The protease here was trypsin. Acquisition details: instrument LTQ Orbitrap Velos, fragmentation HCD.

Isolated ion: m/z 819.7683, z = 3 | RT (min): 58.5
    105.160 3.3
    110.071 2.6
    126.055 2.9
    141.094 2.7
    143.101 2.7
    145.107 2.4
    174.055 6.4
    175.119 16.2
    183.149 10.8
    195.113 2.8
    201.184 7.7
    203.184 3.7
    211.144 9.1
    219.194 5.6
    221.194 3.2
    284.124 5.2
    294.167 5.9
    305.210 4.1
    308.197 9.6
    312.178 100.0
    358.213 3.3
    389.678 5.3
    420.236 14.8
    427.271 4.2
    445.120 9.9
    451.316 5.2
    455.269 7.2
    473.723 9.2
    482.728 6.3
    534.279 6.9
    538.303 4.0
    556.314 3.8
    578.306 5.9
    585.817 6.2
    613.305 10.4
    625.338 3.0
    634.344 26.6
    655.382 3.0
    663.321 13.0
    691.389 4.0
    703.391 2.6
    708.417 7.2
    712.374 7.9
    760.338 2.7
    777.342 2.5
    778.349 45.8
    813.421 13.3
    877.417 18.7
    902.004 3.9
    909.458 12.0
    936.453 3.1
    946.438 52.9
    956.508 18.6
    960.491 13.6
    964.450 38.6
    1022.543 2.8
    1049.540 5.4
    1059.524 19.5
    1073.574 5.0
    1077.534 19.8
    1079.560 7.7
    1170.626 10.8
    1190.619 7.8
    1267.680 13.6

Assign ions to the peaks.
immonium H 110.071, y1+ 175.119, IP-CO internal 183.149, PP internal 195.113, IP internal 211.144, y2-H2O+ 294.167, whole tag 305.210, IPP internal 308.197, y2+ 312.178, PLF internal 358.213, b1+ 420.236, PPLF internal 455.269, b2+ 534.279, PPLFT internal 556.314, y10++ 585.817, y5+ 613.305, y11-H2O++ 625.338, y11++ 634.344, PPLFTV internal 655.382, b3+ 663.321, y6+ 712.374, b4-H2O+ 760.338, b4+ 778.349, y7+ 813.421, b5+ 877.417, a6+ 936.453, b6-H2O+ 946.438, y8+ 960.491, b6+ 964.450, a7+ 1049.540, b7-H2O+ 1059.524, y9+ 1073.574, b7+ 1077.534, y10+ 1170.626, b8+ 1190.619, y11+ 1267.680

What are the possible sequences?
* [iTRAQ8plex]-N[Deamidated]NEDVSIIPPLFTVSVDHR [95%]